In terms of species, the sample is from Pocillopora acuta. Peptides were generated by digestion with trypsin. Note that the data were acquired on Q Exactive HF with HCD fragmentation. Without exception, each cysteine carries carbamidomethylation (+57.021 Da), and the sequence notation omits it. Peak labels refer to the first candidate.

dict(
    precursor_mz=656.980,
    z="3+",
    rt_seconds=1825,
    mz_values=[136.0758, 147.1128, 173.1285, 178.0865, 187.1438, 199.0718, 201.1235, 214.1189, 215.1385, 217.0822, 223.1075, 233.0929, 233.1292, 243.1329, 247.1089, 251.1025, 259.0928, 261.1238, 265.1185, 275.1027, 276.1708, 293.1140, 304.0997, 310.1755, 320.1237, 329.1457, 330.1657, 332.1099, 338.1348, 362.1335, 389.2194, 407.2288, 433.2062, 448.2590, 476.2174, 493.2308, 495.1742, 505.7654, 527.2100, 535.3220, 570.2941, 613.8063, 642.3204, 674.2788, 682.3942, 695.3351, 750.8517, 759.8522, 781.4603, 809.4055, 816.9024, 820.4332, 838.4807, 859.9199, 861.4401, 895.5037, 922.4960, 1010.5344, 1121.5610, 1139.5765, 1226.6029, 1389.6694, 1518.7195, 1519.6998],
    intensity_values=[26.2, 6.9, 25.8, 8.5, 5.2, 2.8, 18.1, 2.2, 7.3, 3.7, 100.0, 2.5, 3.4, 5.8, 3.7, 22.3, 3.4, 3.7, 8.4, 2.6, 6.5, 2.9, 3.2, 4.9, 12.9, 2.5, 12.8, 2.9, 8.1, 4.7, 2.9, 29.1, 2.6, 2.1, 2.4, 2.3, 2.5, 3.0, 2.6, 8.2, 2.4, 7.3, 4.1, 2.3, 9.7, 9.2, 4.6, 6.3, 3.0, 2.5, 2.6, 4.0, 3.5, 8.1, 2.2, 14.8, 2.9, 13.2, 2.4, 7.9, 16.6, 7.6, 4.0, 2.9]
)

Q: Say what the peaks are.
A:
ion	m/z
y1 +K	147.1128
y2 +Y	310.1755
y3 +P	407.2288
y4 +K	535.3220
y5 +F	682.3942
y6 +V	781.4603
y7 +G	838.4807
y8 +G	895.5037
y8(2+)	448.2590
y9 +D	1010.5344
y9(2+)	505.7654
y10 +E	1139.5765
y10(2+)	570.2941
y11 +S	1226.6029
y11(2+)	613.8063
y12 +Y	1389.6694
y12(2+)	695.3351
y13 +E	1518.7195
y13(2+)	759.8522
y15(2+) +SL	859.9199
b2 +SY	251.1025
b3 +S	338.1348
y3-18	389.2194
y10-18	1121.5610
y13-18(2+)	750.8517
b2-18	233.0929
b3-18	320.1237
b4-18	433.2062
a2	223.1075
internal-SL-28	173.1285
internal-SE-18	199.0718
internal-SL	201.1235
internal-GGV	214.1189
internal-LE-28	215.1385
internal-SE	217.0822
internal-PY-28	233.1292
internal-LE	243.1329
internal-PY	261.1238
internal-EY-28	265.1185
internal-EY-18	275.1027
internal-FK	276.1708
internal-EY	293.1140
internal-DGGV	329.1457
internal-SLE	330.1657
internal-SED	332.1099
internal-YSLE	493.2308
internal-YSED	495.1742
imm. Y	136.0758

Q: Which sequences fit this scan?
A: SYSLEYSEDGGVFKPYK (99%)

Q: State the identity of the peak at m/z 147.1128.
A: The ion y1 gives the peak at m/z 147.1128; it corresponds to the last residue (K), charge 1+.

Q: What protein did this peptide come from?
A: F5/8 type C domain-containing protein (PMEA_00001636, A0AAU9WC88, Pocillopora meandrina), residues 382 to 398 (other genes whose proteins hold it: 1).

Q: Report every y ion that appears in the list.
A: y1, y2, y3, y4, y5, y6, y7, y8, y9, y10, y11, y12, y13 and y15.

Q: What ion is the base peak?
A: m/z 223.1075 is assigned as a2, that is, the first 2 residues (SY), charge 1+, minus CO.